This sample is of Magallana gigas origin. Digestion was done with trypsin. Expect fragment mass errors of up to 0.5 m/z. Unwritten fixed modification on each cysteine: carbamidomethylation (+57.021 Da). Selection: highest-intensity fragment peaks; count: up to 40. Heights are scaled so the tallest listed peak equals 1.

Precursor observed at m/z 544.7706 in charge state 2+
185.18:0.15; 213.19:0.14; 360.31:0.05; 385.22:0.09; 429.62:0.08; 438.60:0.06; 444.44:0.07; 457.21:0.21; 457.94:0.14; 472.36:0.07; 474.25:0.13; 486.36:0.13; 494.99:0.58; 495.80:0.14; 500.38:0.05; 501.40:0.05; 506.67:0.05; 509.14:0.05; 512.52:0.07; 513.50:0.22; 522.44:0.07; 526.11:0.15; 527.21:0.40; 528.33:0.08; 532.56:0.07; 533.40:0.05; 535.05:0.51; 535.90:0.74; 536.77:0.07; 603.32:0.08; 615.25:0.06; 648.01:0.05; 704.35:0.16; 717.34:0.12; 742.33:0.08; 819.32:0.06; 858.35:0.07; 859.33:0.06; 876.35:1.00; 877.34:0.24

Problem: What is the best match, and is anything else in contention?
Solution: VLGDTENGQR
Match probability: 99%

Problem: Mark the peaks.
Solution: y8 at 876.35, precursor-18^2 at 535.90, y8 M+1 at 877.34, y4-17 at 457.21, y6 at 704.35, a2 at 185.18, b2 at 213.19, y4 at 474.25, b5 at 486.36, b4 at 385.22, y5 at 603.32, y8-18 at 858.35, b6 at 615.25, y7 at 819.32, y3 at 360.31

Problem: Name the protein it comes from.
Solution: Presenilin (CGI_10019579, K1PKB7), residues 372 to 381 (other genes whose proteins hold it: 4).